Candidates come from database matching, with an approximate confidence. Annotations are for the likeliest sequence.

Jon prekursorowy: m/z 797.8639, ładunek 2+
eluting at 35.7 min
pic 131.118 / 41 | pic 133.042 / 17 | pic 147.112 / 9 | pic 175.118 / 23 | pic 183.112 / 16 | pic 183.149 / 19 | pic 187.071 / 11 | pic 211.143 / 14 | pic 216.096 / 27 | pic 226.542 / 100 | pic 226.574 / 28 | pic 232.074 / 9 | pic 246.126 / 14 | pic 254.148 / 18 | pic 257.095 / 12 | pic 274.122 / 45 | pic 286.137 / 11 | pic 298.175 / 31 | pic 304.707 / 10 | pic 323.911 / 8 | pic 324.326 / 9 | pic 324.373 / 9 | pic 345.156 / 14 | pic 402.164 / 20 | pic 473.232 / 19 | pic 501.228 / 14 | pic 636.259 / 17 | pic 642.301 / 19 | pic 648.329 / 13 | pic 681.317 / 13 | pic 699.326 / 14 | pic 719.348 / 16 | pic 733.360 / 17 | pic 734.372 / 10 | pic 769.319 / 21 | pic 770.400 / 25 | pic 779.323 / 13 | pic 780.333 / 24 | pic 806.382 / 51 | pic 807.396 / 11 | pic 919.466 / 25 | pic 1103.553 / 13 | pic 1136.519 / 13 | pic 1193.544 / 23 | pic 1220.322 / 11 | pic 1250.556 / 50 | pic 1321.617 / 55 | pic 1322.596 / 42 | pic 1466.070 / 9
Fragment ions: y(1) +K 147.112 | y(7) 719.348 | y(8) +S 806.382 | y(9) +I 919.466 | y(11) +GC[Carbamidomethyl] 1136.519 | y(12) +G 1193.544 | y(13) +G 1250.556 | b(2) +IC[Carbamidomethyl] 274.122 | b(3) +A 345.156 | a(2) 246.126 | internal SAG 216.096 | C(cam) immonium 133.042
Suggested sequence: IC[Carbamidomethyl]AGGGC[Carbamidomethyl]ISAGEESVK (confidence 0.99)
PTMs: carbamidomethylation on C2 and carbamidomethylation on C7; Monoisotopic mass: 1593.7127 Da; Share of listed intensity explained: 29%; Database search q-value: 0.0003; Protein: NADH-quinone oxidoreductase subunit NuoF (CBS1_03035, A0ABX5QRD5); Protein positions: 10-25; Precursor neutral mass: 1593.713 Da; Order not shown by the fragments: I1-C2, G6-C7, A10-V15

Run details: Species of origin: Fervidobacterium changbaicum. Conditions of this sample: strain: CBS-1; genome: CP026721. The sample was digested using trypsin. The mass spectrometer was Orbitrap Exploris 480.